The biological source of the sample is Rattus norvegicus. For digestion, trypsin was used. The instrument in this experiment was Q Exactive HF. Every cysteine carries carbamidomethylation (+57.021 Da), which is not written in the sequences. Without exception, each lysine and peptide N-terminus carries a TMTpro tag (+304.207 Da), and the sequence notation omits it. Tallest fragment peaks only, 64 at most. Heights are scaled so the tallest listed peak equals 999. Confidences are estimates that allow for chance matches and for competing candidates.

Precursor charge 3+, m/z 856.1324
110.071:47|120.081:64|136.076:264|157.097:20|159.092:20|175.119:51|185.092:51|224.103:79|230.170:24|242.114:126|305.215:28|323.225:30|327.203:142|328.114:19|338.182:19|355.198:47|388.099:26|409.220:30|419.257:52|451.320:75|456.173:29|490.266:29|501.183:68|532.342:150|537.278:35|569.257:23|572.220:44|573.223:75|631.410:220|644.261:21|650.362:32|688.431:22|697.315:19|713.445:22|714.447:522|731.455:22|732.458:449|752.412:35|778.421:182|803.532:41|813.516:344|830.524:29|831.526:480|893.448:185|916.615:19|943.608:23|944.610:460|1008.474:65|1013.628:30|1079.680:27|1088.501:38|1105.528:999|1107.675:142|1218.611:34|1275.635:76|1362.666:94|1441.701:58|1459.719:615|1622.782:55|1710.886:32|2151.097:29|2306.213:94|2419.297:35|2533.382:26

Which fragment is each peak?
immonium Y at 136.076; internal PS-CO at 157.097; y1 at 175.119; internal PS at 185.092; internal PSG-H2O at 224.103; internal PSG at 242.114; tag ion at 305.215; internal PDD at 328.114; y2 at 338.182; internal PSGI at 355.198; y3 at 409.220; b1 at 419.257; internal PDDQ at 456.173; b2 at 532.342; y4 at 537.278; internal PDDQL at 569.257; b3 at 631.410; y5 at 650.362; internal PDDQLQ at 697.315; b4-H2O at 714.447; b4 at 732.458; y6 at 778.421; a5 at 803.532; b5-H2O at 813.516; b5 at 831.526; y7 at 893.448; a6 at 916.615; b6 at 944.610; y8 at 1008.474; a7 at 1079.680; y9-NH3 at 1088.501; y9 at 1105.528; b7 at 1107.675; y10 at 1218.611; y11 at 1275.635; y12 at 1362.666; y13-H2O at 1441.701; y13 at 1459.719; y14 at 1622.782

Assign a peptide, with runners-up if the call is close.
{"NLVTVLYPSGIPDDQLQAYR": 0.99}

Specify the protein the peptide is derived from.
Ufm1-specific protease 2 (Ufsp2, Q5XIB4), residues 200 to 219.

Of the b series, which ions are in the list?
b1, b2, b3, b4, b5, b6 and b7.

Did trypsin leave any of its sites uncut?
Count: 0.

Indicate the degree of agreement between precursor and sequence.
-0.4 ppm, based on a calculated m/z of 856.1327.